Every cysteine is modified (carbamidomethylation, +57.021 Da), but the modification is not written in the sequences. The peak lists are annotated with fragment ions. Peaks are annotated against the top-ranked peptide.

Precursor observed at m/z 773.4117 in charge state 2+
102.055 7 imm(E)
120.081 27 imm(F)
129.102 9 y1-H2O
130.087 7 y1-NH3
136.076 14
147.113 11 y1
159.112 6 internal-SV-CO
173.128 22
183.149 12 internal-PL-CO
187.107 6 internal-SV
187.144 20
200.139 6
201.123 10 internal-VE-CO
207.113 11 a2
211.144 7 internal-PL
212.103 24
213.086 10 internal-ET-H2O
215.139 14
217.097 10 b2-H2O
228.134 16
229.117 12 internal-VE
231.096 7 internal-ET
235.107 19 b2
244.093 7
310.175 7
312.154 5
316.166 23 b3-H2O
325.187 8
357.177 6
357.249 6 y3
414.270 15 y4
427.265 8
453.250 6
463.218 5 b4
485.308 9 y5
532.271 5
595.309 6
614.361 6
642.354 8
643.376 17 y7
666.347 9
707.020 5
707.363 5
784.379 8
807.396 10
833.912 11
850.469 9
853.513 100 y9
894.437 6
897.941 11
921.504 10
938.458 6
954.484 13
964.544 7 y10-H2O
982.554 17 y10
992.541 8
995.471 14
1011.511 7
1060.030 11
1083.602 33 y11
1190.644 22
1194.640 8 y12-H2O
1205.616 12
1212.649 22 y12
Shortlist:
  FSVETEPLGTAGPLK (confidence 99%)
Modifications: none; Molecular formula: C70H112N16O23; Monoisotopic mass: 1544.8086 Da; Precursor error: +0.1 ppm; Backbone bonds with an ion: 10 of 14; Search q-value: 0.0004; Precursor neutral mass: 1544.809 Da; Specificity: one end was not made by the enzyme; Order taken from the database: F1-S2, P7-L8, G9-T10, P13-L14

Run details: Protease for the digest: trypsin. The method of fragmentation was HCD.